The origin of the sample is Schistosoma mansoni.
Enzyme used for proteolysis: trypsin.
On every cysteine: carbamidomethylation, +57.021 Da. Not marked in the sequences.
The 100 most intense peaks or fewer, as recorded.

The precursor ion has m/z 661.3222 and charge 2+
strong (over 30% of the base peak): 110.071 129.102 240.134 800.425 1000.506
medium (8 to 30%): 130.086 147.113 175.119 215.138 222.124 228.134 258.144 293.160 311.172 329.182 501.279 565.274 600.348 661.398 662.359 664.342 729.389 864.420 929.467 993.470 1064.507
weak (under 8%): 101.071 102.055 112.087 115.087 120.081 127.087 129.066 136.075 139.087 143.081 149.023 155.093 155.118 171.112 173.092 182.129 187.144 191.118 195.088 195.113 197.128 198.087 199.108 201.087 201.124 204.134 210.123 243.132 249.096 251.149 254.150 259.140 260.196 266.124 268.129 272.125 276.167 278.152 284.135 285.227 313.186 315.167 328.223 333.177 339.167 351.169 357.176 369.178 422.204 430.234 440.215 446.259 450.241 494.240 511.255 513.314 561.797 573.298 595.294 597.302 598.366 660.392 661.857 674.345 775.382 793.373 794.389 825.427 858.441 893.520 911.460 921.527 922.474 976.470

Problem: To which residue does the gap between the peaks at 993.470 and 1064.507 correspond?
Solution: Gap 71.037: alanine (A), residue mass 71.037.

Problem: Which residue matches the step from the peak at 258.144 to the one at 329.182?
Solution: Measured gap 71.038 versus residue mass 71.037: a match to alanine (A).

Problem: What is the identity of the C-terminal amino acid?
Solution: Arginine (R)

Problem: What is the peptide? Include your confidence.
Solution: EKAEAEVAAM[Oxidation]TR
Estimated probability: 0.99

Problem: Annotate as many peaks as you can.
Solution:
y10-CH4SO	1000.51
b2-H2O	240.13
y8-CH4SO	800.43
y9-CH4SO	929.47
y1	175.12
y7-CH4SO	729.39
b3	329.18
y6-CH4SO	600.35
y8	864.42
y10	1064.51
b3-H2O	311.17
b2	258.14
y5-CH4SO	501.28
y9	993.47
y5	565.27
y6	664.34
y2	276.17
a1	102.06
y7-H2O	775.38
b4-H2O	440.22
y4	494.24
internal AEA	272.13
y2-NH3	259.14
Imm-R-NH3	112.09
b5-H2O	511.26

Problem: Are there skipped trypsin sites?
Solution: The peptide has 1, after K2.

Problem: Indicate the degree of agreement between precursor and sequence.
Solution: m/z (calc) = 661.3245; error = -3.4 ppm.

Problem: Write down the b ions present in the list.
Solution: b2 and b3.